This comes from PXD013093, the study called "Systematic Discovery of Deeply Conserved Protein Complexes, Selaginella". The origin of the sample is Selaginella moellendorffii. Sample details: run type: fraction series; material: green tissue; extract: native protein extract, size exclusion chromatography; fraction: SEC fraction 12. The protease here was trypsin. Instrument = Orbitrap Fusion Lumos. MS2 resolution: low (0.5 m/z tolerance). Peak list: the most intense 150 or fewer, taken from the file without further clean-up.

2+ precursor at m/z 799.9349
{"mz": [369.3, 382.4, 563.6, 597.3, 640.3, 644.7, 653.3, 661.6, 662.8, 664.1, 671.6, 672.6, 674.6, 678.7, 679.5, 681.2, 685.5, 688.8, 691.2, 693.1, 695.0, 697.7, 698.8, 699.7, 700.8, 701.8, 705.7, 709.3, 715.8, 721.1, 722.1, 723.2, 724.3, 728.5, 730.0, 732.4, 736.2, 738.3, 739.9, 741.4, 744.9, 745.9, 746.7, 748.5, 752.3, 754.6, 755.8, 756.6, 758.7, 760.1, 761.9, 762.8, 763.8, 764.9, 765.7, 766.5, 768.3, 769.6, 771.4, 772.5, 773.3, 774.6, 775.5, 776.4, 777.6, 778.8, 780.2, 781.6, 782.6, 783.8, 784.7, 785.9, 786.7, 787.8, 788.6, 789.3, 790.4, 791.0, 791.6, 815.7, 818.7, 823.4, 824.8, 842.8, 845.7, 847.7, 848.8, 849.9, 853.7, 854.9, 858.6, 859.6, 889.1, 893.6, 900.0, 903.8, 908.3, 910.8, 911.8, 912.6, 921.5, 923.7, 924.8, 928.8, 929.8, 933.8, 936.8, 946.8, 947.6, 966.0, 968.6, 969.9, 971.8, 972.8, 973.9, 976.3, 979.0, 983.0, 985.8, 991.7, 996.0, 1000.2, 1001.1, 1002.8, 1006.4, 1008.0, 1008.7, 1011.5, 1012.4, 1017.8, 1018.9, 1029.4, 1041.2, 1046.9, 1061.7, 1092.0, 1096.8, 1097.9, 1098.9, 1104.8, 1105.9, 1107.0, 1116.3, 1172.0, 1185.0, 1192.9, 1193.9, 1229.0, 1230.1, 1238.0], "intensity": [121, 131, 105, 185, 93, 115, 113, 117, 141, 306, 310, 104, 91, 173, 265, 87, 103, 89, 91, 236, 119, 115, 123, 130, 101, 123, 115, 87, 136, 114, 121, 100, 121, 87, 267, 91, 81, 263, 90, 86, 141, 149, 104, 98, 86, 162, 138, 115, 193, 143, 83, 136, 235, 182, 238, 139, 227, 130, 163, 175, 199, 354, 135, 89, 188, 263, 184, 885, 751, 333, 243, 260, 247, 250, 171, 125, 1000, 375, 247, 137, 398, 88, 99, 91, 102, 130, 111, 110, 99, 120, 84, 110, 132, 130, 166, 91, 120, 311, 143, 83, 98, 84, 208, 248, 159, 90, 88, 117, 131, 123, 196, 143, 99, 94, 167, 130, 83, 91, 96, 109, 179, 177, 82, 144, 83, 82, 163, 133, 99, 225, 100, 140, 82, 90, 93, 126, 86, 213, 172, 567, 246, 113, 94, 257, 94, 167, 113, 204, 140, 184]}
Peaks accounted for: 382.4 b3; 671.6 y6; 672.6 y6 isotope; 781.6 b7; 791.0 prec-18^2+; 818.7 y7; 946.8 y8; 1008.7 b9-17; 1017.8 y9; 1018.9 y9 isotope; 1104.8 y10; 1105.9 y10 isotope
Candidate: YFAISAQFPVLNTK (99%)
PTMs: none; Molecular formula: C77H115N17O20; Calculated mass: 1597.8504 Da; Matched intensity: 15%; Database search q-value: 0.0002; Neutral mass: 1597.855 Da; Stretches of unproven order: Y1-A3, P9-K14